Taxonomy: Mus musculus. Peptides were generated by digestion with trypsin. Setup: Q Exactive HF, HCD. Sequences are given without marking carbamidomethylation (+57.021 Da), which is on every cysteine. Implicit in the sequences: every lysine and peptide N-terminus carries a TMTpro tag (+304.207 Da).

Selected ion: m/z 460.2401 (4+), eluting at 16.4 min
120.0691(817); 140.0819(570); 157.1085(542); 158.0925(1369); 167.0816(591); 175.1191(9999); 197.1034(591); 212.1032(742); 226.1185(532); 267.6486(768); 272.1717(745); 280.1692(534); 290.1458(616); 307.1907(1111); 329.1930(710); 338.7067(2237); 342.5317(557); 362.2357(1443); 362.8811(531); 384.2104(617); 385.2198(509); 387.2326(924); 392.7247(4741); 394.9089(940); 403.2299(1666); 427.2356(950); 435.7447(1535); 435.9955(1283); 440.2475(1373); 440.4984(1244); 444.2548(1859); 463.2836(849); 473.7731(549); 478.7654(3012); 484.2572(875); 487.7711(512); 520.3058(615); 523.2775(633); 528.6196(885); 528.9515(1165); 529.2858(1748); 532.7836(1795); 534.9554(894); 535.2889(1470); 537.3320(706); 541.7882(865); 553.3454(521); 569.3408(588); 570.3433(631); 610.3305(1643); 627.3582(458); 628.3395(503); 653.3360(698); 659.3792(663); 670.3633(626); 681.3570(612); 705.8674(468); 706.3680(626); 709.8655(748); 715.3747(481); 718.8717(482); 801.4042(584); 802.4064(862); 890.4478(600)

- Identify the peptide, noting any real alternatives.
  GTGRPNS[+79.9663]PQRLDR (99%)

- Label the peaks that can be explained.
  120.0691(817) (none); 140.0819(570) (none); 157.1085(542) (y1-H2O); 158.0925(1369) (y1-NH3); 167.0816(591) (none); 175.1191(9999) (y1); 197.1034(591) (none); 212.1032(742) (internal-PN); 226.1185(532) (internal-PQ); 267.6486(768) (none); 272.1717(745) (none); 280.1692(534) (y4++); 290.1458(616) (y2); 307.1907(1111) (none); 329.1930(710) (none); 338.7067(2237) (b4++); 342.5317(557) (none); 362.2357(1443) (b1); 362.8811(531) (none); 384.2104(617) (y6-NH3++); 385.2198(509) (y3-H2O); 387.2326(924) (b5++); 392.7247(4741) (y6++); 394.9089(940) (none); 403.2299(1666) (y3); 427.2356(950) (y7-H3PO4++); 435.7447(1535) (p-H3PO4++++); 435.9955(1283) (p-H3PO4++++ iso1); 440.2475(1373) (none); 440.4984(1244) (none); 444.2548(1859) (b6++); 463.2836(849) (b2); 473.7731(549) (none); 478.7654(3012) (b7-H3PO4++); 484.2572(875) (y8-H3PO4++); 487.7711(512) (none); 520.3058(615) (b3); 523.2775(633) (none); 528.6196(885) (none); 528.9515(1165) (none); 529.2858(1748) (none); 532.7836(1795) (y9-H3PO4++); 534.9554(894) (none); 535.2889(1470) (none); 537.3320(706) (none); 541.7882(865) (none); 553.3454(521) (none); 569.3408(588) (none); 570.3433(631) (none); 610.3305(1643) (internal-PQRLD); 627.3582(458) (none); 628.3395(503) (none); 653.3360(698) (none); 659.3792(663) (b4-NH3); 670.3633(626) (y5-NH3); 681.3570(612) (none); 705.8674(468) (none); 706.3680(626) (none); 709.8655(748) (none); 715.3747(481) (none); 718.8717(482) (none); 801.4042(584) (none); 802.4064(862) (none); 890.4478(600) (none)

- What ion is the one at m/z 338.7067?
  The peak at m/z 338.7067 comes from b4++, that is, the first 4 residues (GTGR), charge 2+.